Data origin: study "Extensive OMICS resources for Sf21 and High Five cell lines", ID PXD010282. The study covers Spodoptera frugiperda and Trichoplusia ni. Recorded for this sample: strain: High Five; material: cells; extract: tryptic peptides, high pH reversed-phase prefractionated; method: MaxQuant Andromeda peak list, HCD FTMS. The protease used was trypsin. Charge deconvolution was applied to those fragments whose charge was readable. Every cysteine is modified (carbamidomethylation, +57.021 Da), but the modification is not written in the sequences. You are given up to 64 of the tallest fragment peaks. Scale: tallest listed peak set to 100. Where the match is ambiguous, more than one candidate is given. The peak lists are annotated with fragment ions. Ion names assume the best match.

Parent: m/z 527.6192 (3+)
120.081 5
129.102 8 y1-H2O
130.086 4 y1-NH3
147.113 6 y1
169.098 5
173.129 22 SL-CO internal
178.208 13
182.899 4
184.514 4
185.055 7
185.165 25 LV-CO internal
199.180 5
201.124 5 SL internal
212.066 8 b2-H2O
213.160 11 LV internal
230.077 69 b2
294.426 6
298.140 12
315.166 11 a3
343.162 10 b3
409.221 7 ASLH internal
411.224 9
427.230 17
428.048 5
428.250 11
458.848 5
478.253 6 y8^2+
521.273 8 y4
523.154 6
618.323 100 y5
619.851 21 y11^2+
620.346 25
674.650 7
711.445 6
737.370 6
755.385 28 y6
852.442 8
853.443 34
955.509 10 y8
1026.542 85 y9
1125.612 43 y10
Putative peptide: DNILVASLHPGW[Dioxidation]VK (confidence 85%)
Theoretical neutral mass: 1579.8358 Da | Matched intensity: 71% | Source protein: Uncharacterized protein LOC113504571 (LOC113504571, A0A7E5WPP9) | Location: 187-200 | Order taken from the database: D1-N2, S7-L8, G11-V13